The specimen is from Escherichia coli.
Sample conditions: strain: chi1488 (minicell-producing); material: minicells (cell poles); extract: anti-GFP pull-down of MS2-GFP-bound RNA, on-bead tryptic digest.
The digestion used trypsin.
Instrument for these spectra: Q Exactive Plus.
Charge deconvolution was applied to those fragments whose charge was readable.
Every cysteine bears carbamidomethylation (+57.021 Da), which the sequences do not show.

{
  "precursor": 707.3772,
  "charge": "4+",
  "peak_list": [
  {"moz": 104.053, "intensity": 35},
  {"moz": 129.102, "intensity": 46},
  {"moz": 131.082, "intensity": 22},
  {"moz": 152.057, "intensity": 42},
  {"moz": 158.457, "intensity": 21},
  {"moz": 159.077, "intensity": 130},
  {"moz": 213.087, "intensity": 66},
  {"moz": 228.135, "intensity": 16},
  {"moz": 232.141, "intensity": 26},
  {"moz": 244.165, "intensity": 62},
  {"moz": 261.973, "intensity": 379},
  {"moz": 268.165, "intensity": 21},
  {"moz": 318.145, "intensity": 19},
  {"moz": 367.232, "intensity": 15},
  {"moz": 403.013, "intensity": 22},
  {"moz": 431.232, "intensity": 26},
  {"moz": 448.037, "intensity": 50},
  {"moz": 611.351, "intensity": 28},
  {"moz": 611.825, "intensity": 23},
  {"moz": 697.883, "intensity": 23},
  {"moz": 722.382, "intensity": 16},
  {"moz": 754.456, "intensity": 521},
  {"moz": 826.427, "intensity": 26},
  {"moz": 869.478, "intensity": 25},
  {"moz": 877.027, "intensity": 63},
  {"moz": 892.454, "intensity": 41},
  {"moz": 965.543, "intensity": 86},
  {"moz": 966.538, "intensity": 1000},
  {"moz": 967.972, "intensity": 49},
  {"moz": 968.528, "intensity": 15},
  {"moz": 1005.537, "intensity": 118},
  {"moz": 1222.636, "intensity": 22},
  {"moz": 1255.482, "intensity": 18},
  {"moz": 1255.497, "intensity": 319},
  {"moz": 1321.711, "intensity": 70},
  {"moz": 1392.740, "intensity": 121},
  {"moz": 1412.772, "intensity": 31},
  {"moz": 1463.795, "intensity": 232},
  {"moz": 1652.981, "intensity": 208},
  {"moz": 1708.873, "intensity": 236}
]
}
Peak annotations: 104.053 = Imm-M, 129.102 = y1-H2O, 228.135 = LGG internal, 244.165 = y2, 318.145 = b2, 431.232 = b3, 611.351 = y6, 611.825 = y11²⁺, 826.427 = y16²⁺, 892.454 = b7, 965.543 = y9, 1005.537 = b8, 1222.636 = y11, 1321.711 = y12, 1392.740 = y13, 1463.795 = y14, 1708.873 = y17
Assignment: VW(+31.99)IFKGEILGGMAAVEQPEKPAAQPK 85%
Modifications: dioxidation on W2; Chemical formula: C129H204N32O37S; Explained intensity: 28%; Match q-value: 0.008; From protein: Small ribosomal subunit protein uS3 (rpsC, P0A7V5); Protein's organism: Escherichia coli; Neutral mass: 2825.480 Da